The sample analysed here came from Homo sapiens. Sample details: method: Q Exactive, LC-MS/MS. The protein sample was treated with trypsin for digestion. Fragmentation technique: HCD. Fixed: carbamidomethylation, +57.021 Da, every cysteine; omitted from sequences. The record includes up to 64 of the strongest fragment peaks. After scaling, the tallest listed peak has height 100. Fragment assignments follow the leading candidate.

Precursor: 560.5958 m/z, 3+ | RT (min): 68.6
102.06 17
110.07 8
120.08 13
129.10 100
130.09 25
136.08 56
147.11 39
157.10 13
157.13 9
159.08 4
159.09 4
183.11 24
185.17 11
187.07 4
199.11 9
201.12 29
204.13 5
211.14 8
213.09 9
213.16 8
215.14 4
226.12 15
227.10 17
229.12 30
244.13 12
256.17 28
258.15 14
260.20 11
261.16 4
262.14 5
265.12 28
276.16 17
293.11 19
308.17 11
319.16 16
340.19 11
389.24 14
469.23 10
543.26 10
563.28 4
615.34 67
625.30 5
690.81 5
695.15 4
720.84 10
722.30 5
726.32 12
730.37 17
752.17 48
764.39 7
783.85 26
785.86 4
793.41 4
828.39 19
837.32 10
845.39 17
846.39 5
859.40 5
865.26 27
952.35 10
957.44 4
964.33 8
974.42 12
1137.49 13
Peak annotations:
147.11 y1 +K
276.16 y2 +E
389.24 y3 +L
615.34 y5 +PE
308.17 y5++
730.37 y6 +D
845.39 y7 +N(+0.98)
1137.49 y9 +YE
690.81 y11++ +DK
783.85 y13++ +DA
229.12 b2 +LD
129.10 y1-H2O
130.09 y1-NH3
258.15 y2-H2O
201.12 a2
340.19 int PEL
469.23 int PELE
102.06 E immonium
136.08 Y immonium
Candidate peptides:
#1 LDADKYEN(+0.98)DPELEK, 99%
Formula: C72H110N16O30
Share of listed intensity explained: 51%